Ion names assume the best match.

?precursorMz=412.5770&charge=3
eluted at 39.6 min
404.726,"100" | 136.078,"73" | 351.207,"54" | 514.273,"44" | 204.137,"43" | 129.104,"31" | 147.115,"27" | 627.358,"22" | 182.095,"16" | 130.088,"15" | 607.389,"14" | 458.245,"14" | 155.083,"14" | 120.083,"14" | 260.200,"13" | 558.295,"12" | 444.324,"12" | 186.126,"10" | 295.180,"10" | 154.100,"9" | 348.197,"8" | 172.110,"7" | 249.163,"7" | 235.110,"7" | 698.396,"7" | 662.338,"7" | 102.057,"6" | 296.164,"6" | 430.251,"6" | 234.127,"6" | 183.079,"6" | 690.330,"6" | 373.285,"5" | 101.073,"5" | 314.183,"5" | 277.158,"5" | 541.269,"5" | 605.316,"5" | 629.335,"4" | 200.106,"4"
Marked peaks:
136.078 → imm(Y)
129.104 → y1-H2O
147.115 → y1
130.088 → y1-NH3
607.389 → y5
260.200 → y2
558.295 → b5
444.324 → y4
348.197 → int(YAI)
102.057 → imm(E)
373.285 → y3
541.269 → b5-NH3
629.335 → b6
Top candidate: KSVNEAYAILK
Assignment confidence: firm, 99%
Runners-up: nothing close
Calculated monoisotopic mass: 1234.6921 Da | Bonds covered: 6 of 10 | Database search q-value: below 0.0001 | Protein match: Large ribosomal subunit protein uL22 (rplV, A0AB35G097) | Residues: 32-42 | Order not fixed by the main ion series: K1-E5

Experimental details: The sample: material: bacterial cells; medium: meat simulation medium; time: exponential growth phase. Peptides were generated by digestion with trypsin. Spectra from Q Exactive HF-X, fragmentation method HCD.